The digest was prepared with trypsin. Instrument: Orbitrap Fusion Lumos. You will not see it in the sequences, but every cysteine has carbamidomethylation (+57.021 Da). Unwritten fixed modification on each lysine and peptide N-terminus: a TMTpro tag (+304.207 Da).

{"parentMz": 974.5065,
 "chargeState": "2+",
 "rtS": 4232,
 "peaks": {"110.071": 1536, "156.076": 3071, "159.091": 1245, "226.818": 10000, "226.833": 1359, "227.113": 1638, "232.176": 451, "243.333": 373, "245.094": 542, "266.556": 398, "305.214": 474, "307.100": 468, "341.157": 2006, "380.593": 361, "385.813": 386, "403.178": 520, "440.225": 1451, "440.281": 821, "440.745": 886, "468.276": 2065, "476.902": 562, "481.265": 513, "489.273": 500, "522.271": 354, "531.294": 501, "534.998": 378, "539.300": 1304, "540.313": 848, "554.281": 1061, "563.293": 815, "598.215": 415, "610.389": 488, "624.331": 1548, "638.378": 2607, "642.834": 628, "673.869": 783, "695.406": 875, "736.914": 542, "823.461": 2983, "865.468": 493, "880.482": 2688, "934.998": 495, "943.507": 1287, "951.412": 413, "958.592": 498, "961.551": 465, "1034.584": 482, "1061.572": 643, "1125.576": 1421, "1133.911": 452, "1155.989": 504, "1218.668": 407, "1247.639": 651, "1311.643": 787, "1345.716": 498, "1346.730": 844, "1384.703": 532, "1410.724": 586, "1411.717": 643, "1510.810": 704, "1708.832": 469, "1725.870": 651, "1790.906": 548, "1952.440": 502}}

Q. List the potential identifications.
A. YAVGQGPM(ox)WVVVNAH - near certain, 99%

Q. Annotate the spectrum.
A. 156.076 -> y1, 227.113 -> y2, 341.157 -> y3, 440.225 -> y4, 468.276 -> b1, 638.378 -> b3, 695.406 -> b4, 823.461 -> b5, 880.482 -> b6, 522.271 -> y5-NH3, 1345.716 -> b10-CH4SO, 440.281 -> a1, 610.389 -> a3, 110.071 -> immonium H, 159.091 -> immonium W, 305.214 -> intact tag

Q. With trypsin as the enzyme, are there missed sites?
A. Zero missed sites.

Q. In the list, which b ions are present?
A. b1, b3, b4, b5 and b6.

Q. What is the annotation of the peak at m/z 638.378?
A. The m/z 638.378 peak is b3, meaning the first 3 residues (YAV), charge 1+.

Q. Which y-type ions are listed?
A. y1, y2, y3 and y4.